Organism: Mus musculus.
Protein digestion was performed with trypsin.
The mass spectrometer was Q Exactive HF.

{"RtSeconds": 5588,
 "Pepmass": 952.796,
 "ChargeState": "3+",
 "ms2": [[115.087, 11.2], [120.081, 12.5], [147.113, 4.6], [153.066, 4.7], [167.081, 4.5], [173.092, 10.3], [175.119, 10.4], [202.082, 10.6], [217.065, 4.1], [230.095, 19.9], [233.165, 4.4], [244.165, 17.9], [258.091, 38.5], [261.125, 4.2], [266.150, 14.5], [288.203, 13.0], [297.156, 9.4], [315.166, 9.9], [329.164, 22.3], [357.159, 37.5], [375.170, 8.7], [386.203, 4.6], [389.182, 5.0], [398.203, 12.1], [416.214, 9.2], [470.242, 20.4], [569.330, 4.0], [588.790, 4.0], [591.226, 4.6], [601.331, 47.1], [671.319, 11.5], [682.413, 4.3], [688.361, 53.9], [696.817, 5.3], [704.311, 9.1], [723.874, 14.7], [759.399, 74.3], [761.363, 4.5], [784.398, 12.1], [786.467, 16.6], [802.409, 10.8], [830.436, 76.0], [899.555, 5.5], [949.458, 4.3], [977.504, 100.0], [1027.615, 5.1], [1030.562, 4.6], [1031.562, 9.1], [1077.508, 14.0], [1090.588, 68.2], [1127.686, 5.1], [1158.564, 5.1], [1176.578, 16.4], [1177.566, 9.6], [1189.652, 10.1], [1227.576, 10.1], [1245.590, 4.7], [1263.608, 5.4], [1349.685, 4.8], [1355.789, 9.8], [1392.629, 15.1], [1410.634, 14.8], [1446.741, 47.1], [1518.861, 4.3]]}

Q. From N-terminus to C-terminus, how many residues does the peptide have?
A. 26 residues in total.

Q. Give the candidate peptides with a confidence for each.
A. TAGSVC[Carbamidomethyl]LLM[Oxidation]QVSM[Oxidation]PC[Carbamidomethyl]VLFAASPSELR 99%

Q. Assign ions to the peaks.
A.
* 977.504 = y9
* 830.436 = y8
* 759.399 = y7
* 1090.588 = y10
* 688.361 = y6
* 601.331 = y5
* 1446.741 = y13
* 258.091 = int. PC[Carbamidomethyl]
* 357.159 = int. PC[Carbamidomethyl]V
* 470.242 = int. PC[Carbamidomethyl]VL
* 230.095 = int. PC[Carbamidomethyl]-CO
* 1176.578 = b11
* 1392.629 = b13-H2O
* 1410.634 = b13
* 723.874 = y13 2+
* 1077.508 = b10
* 288.203 = y2
* 120.081 = imm. F
* 784.398 = b8-H2O
* 398.203 = b5-H2O
* 671.319 = b7-H2O
* 802.409 = b8
* 175.119 = y1
* 173.092 = b2
* 1189.652 = y11
* 315.166 = int. QVS
* 297.156 = int. QVS-H2O
* 416.214 = b5
* 375.170 = int. M[Oxidation]QV
* 1263.608 = b12
* 1158.564 = b11-H2O
* 389.182 = int. LM[Oxidation]Q
* 1349.685 = y12
* 1245.590 = b12-H2O
* 261.125 = int. LM[Oxidation]